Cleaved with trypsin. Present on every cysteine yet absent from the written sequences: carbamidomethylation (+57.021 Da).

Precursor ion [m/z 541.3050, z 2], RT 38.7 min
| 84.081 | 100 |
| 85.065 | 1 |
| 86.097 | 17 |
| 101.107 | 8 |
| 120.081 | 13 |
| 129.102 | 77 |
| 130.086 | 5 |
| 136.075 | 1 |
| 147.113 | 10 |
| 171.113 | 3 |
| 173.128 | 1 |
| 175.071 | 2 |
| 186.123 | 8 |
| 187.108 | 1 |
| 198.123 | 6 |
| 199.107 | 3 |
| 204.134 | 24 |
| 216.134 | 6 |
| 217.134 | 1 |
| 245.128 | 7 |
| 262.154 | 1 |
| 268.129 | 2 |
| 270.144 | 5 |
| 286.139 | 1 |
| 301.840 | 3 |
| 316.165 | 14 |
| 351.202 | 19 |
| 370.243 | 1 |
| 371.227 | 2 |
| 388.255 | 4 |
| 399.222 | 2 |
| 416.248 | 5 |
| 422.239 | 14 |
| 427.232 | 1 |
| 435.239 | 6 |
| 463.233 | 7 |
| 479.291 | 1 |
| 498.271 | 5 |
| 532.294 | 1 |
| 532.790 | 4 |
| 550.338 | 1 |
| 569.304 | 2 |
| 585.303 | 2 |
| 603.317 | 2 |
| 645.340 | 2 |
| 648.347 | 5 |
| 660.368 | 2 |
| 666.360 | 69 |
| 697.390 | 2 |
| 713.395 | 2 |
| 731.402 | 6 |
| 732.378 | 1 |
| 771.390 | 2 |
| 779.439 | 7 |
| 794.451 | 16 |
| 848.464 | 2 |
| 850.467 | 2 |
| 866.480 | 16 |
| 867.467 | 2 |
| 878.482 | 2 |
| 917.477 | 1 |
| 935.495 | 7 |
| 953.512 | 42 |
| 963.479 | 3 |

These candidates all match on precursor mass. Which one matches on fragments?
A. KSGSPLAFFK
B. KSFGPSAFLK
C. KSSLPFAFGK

C fits best. b and y ions matched to peaks: 5 for A, 5 for B and 15 for C.

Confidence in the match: 99%
Fragment annotation:
84.081 → K-NH3 immonium
86.097 → L/I immonium
101.107 → a1
120.081 → F immonium
129.102 → y1-H2O
130.086 → y1-NH3
147.113 → y1
175.071 → internal-SS
186.123 → y2-H2O
187.108 → y2-NH3
198.123 → b2-H2O
199.107 → b2-NH3
204.134 → y2
216.134 → b2
217.134 → internal-PF-CO
245.128 → internal-PF
286.139 → b3-NH3
316.165 → internal-PFA
351.202 → y3
388.255 → a4
399.222 → b4-NH3
416.248 → b4
422.239 → y4
463.233 → internal-PFAF
532.294 → p-H2O++
532.790 → p-NH3++
569.304 → y5
660.368 → b6
666.360 → y6
713.395 → b7-H2O
731.402 → b7
779.439 → y7
848.464 → y8-H2O
866.480 → y8
878.482 → b8
917.477 → b9-H2O
935.495 → b9
953.512 → y9